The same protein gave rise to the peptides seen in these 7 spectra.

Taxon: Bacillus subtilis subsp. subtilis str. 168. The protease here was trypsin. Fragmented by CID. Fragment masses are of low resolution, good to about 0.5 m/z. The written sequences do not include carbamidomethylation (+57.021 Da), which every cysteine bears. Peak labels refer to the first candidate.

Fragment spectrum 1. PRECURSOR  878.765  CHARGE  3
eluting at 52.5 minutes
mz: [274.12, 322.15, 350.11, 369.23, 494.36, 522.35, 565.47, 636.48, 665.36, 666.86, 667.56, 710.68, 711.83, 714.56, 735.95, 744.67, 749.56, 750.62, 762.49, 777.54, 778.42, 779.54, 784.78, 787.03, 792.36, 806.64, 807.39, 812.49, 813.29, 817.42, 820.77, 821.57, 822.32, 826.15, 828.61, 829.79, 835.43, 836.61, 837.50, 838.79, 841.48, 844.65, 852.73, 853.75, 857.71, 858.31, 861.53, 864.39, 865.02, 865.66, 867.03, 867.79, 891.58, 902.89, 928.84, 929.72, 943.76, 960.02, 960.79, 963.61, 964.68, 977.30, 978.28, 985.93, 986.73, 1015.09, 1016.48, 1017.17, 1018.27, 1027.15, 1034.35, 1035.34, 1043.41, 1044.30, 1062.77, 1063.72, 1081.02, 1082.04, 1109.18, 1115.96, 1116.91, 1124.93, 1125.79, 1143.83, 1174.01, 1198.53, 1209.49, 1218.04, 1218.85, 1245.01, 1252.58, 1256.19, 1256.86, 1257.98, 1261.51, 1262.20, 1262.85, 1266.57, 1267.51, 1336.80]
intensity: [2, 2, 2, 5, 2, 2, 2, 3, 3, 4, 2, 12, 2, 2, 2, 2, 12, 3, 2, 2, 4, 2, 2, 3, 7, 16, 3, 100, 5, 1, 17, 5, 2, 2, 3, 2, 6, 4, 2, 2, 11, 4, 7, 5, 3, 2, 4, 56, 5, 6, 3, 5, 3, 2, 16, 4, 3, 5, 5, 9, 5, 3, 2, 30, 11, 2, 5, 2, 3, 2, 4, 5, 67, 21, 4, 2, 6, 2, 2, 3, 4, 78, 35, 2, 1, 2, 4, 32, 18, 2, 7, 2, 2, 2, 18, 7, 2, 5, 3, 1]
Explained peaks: 565.47: y5, 636.48: y6 +A, 749.56: y7 +L, 963.61: y9 +VD, 1062.77: y10 +V, 710.68: y13(2+) +SNR, 820.77: y15(2+) +GY, 928.84: y17(2+) +ES, 985.93: y18(2+) +N, 1043.41: y19(2+) +D, 1124.93: y20(2+) +Y, 1218.04: y21(2+) +W, 812.49: y21(3+), 1261.51: y22(2+) +S, 841.48: y22(3+), 665.36: b5, 787.03: b13(2+), 369.23: b3-H2O, 864.39: y8 or y16(2+), 750.62: y7 13C, 964.68: y9 13C, 1063.72: y10 13C
Matches: {"ISWYDNESGYSNRVVDLAAYIAK": 0.99}

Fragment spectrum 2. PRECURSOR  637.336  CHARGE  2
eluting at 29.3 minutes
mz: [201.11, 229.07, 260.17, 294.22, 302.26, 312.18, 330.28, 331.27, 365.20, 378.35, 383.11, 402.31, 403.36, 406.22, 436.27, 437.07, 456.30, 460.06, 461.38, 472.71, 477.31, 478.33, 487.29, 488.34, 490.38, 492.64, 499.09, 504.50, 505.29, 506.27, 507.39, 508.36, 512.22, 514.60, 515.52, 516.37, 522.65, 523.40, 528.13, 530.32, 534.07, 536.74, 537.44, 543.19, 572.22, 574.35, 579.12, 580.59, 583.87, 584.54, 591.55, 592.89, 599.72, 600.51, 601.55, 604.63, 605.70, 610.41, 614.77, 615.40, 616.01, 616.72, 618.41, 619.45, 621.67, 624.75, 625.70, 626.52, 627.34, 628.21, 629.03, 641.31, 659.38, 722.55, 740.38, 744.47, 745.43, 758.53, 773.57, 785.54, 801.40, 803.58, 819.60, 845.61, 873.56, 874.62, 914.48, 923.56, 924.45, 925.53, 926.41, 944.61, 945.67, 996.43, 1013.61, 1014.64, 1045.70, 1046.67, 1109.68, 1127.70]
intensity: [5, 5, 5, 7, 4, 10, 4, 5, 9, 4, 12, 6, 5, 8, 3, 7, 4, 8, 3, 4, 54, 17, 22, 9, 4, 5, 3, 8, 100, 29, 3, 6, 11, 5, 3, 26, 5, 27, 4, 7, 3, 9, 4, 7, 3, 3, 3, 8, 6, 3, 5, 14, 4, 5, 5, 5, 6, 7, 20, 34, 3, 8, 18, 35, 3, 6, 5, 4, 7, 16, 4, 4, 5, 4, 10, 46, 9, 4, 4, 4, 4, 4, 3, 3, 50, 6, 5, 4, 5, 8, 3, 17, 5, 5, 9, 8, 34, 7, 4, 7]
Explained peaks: 260.17: y2 +LK, 331.27: y3 +A, 402.31: y4 +A, 516.37: y5 +N, 615.40: y6 +V, 744.47: y7 +E, 873.56: y8 +E, 944.61: y9 +A, 1045.70: y10 +T, 523.40: y10(2+), 330.28: b3 +EVT, 530.32: b5 +AE, 659.38: b6 +E, 758.53: b7 +V, 312.18: b3-H2O, 383.11: b4-H2O, 512.22: b5-H2O, 641.31: b6-H2O, 740.38: b7-H2O, 925.53: b9-H2O, 996.43: b10-H2O, 1109.68: b11-H2O, 201.11: a2, 302.26: a3, 628.21: p-H2O(2+), 745.43: y7 13C, 874.62: y8 13C, 945.67: y9 13C, 1046.67: y10 13C
Matches: {"EVTAEEVNAALK": 0.99}

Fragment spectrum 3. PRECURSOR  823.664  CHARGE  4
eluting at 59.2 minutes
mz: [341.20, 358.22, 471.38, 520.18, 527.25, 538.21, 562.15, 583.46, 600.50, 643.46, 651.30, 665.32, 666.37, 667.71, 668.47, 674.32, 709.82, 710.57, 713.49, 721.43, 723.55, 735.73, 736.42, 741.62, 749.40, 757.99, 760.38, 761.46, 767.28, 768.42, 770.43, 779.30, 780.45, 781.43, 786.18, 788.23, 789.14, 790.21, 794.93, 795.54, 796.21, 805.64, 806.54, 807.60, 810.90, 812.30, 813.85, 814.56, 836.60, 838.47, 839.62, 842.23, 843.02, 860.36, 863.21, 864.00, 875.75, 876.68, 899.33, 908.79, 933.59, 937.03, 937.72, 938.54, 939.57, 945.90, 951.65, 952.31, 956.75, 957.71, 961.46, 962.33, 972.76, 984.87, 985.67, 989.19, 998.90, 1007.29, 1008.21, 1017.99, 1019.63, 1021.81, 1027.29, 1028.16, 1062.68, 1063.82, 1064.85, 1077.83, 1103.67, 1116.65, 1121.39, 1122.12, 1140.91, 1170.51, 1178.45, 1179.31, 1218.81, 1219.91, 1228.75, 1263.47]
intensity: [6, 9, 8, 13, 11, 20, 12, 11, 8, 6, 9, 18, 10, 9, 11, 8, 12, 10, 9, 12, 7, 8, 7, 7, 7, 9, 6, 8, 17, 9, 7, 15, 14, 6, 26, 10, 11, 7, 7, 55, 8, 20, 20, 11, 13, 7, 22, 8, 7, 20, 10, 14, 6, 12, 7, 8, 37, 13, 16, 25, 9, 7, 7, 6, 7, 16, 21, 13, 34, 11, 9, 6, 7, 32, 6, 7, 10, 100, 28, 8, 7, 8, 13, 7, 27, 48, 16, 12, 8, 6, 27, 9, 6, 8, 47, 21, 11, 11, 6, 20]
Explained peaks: 527.25: y5, 933.59: y8 +QYD, 899.33: y16(2+), 956.75: y17(2+) +D, 1007.29: y18(2+) +T, 1063.82: y19(2+) +L, 1121.39: y20(2+) +D, 1178.45: y21(2+) +N, 1263.47: y23(2+) +AV, 875.75: y24(3+) +V, 984.87: y27(3+) +VEV, 668.47: b6, 767.28: b7 +V, 838.47: b8 +A, 937.72: b9 +V, 651.30: b6-NH3, 749.40: b7-H2O, 768.42: b7 13C, 839.62: b8 13C
Matches: {"NPEVEVVAVNDLTDANMLAHLLQYDSVHGK": 0.99}

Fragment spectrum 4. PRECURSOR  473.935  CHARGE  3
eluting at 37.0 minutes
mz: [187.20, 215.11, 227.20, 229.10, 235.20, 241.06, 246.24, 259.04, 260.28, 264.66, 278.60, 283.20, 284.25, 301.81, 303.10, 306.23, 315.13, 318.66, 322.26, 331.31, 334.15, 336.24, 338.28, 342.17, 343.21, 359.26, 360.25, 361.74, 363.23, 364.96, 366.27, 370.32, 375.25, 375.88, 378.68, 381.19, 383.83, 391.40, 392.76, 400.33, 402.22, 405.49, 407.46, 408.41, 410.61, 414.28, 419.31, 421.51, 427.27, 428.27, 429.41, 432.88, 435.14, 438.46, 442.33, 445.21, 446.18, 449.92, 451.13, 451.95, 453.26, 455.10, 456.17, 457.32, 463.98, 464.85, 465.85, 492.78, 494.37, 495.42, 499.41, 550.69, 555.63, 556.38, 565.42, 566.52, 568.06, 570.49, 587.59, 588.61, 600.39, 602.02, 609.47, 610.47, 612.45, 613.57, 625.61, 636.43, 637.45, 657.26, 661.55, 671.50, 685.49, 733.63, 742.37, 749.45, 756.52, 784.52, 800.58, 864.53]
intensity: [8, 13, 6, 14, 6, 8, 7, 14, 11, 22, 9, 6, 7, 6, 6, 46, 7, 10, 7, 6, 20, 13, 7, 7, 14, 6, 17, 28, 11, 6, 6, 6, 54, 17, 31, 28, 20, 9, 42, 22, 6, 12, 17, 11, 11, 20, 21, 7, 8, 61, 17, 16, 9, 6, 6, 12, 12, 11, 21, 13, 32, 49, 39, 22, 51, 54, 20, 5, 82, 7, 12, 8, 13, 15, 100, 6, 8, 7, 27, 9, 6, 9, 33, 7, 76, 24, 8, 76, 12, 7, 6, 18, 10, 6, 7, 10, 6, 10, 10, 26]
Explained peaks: 331.31: y3 +IAK, 494.37: y4 +Y, 565.42: y5 +A, 283.20: y5(2+), 636.43: y6 +A, 318.66: y6(2+), 749.45: y7 +L, 375.25: y7(2+), 864.53: y8 +D, 432.88: y8(2+), 556.38: b5, 336.24: b6(2+) +D, 784.52: b7 +L, 392.76: b7(2+), 428.27: b8(2+) +A, 463.98: b9(2+) +A, 602.02: b11(2+) +YI, 495.42: y4 13C, 566.52: y5 13C
Matches: {"SNRVVDLAAYIAK": 0.99}

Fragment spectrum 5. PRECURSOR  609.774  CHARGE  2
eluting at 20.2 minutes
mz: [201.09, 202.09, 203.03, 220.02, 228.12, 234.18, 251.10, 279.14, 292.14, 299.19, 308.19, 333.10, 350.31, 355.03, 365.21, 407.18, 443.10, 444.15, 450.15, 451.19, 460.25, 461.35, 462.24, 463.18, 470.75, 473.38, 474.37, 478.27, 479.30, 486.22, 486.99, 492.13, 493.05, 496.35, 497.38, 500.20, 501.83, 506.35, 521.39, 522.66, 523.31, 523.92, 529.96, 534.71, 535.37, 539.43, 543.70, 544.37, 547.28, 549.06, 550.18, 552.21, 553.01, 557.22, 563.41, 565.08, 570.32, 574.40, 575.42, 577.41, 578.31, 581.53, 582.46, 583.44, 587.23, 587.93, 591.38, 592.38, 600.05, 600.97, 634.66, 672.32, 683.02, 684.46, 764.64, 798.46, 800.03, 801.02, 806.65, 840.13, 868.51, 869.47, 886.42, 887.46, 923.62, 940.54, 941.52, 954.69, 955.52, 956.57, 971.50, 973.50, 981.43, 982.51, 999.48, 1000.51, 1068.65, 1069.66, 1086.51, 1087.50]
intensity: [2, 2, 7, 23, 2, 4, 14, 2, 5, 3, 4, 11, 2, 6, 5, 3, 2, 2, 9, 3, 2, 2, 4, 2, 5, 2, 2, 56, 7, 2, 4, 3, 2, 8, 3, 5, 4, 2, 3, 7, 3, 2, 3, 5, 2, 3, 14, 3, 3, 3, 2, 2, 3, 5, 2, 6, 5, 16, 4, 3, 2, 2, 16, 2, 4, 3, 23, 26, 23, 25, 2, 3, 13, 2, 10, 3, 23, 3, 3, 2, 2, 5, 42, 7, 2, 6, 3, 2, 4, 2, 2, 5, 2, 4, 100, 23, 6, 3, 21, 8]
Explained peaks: 220.02: y2 +SN, 333.10: y3 +I, 547.28: y5 +DV, 798.46: y7 +NH, 869.47: y8 +A, 940.54: y9 +A, 279.14: b2 +YD, 672.32: b6, 886.42: b8 +DV, 999.48: b9 +I, 1086.51: b10 +S, 543.70: b10(2+), 202.09: y2-H2O, 981.43: b9-H2O, 982.51: b9-NH3, 251.10: a2, 971.50: a9, 600.97: p-H2O(2+), 887.46: b8 13C, 941.52: y9 13C, 1000.51: b9 13C, 1087.50: b10 13C
Matches: {"YDAANHDVISN": 0.99}

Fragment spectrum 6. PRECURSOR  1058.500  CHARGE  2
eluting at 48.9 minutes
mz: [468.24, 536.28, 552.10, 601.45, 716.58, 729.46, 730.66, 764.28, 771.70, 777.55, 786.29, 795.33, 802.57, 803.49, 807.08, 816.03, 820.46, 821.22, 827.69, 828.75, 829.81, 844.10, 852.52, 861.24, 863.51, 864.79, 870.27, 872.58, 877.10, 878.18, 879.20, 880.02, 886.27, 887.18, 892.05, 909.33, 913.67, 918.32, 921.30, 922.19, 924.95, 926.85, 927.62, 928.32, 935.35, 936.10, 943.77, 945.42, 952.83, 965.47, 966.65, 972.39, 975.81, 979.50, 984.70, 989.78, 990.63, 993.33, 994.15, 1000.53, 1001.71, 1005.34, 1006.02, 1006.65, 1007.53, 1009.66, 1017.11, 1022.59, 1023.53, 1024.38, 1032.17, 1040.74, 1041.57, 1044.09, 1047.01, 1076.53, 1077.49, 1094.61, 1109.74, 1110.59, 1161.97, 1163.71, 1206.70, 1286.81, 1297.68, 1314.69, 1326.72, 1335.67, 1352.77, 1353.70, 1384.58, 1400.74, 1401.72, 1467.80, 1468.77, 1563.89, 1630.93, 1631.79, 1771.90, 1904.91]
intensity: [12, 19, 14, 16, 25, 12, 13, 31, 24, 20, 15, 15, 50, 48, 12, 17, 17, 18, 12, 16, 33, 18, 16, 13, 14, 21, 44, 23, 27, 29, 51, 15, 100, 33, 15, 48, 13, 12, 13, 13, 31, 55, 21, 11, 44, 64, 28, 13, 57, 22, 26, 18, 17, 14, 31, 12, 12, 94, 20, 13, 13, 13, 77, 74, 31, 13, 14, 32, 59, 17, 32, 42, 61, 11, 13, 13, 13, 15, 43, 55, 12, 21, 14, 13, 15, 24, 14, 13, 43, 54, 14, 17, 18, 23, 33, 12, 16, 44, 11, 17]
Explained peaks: 601.45: y5, 802.57: y7 +SN, 965.47: y8 +Y, 1022.59: y9 +G, 1109.74: y10 +S, 1352.77: y12 +NE, 1467.80: y13 +D, 1630.93: y14 +Y, 816.03: y14(2+), 909.33: y15(2+) +W, 952.83: y16(2+) +S, 764.28: b6, 1094.61: b9 +NES, 1314.69: b11 +GY, 1401.72: b12 +S, 886.27: b15(2+) +NRV, 993.33: b17(2+) +VD, 1335.67: y12-NH3, 468.24: b4-H2O, 990.63: b8-NH3, 1076.53: b9-H2O, 1077.49: b9-NH3, 1297.68: b11-NH3, 1384.58: b12-NH3, 979.50: a8
Matches: {"VISWYDNESGYSNRVVDL": 0.99}

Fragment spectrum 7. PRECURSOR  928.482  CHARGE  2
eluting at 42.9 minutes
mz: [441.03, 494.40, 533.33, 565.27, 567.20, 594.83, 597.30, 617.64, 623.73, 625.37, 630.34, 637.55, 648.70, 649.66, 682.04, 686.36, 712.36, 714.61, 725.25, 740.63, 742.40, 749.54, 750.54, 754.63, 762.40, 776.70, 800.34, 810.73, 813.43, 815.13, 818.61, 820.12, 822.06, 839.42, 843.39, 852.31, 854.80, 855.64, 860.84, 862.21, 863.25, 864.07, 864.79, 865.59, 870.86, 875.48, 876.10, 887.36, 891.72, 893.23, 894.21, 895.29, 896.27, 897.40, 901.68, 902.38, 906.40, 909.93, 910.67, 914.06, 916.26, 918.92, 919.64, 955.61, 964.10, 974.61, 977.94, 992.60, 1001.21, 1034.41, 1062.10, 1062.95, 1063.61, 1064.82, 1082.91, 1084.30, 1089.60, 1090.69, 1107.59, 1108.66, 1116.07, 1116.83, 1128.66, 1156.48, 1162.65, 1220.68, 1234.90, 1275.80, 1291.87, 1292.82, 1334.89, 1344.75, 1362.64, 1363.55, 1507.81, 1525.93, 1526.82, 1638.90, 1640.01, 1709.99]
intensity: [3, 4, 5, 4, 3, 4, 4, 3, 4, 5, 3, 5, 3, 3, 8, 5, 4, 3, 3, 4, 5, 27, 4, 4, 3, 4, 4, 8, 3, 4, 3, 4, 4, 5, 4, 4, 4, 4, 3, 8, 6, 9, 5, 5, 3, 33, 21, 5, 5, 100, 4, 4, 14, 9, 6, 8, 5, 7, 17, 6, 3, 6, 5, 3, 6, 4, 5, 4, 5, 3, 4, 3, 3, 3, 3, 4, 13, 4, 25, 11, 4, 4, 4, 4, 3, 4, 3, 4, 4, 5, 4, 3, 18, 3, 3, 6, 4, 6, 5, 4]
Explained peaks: 494.40: y4, 565.27: y5 +A, 749.54: y7 +LA, 864.07: y16(2+), 893.23: b8, 992.60: b9 +V, 1107.59: b10 +D, 1220.68: b11 +L, 1362.64: b13 +AA, 1525.93: b14 +Y, 1638.90: b15 +I, 875.48: b8-H2O, 974.61: b9-H2O, 1089.60: b10-H2O, 1344.75: b13-H2O, 1507.81: b14-H2O, 750.54: y7 13C, 894.21: b8 13C, 1108.66: b10 13C, 1363.55: b13 13C, 1526.82: b14 13C
Matches: {"ESGYSNRVVDLAAYIAK": 0.99}

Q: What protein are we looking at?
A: Glyceraldehyde-3-phosphate dehydrogenase 1 (gapA, P09124).

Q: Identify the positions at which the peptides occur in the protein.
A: NPEVEVVAVNDLTDANMLAHLLQYDSVHGK (24-53), YDAANHDVISN (139-149), EVTAEEVNAALK (251-262), VISWYDNESGYSNRVVDL (309-326), ISWYDNESGYSNRVVDLAAYIAK (310-332), ESGYSNRVVDLAAYIAK (316-332), SNRVVDLAAYIAK (320-332).

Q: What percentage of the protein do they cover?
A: They cover 77 of 335 residues (23%).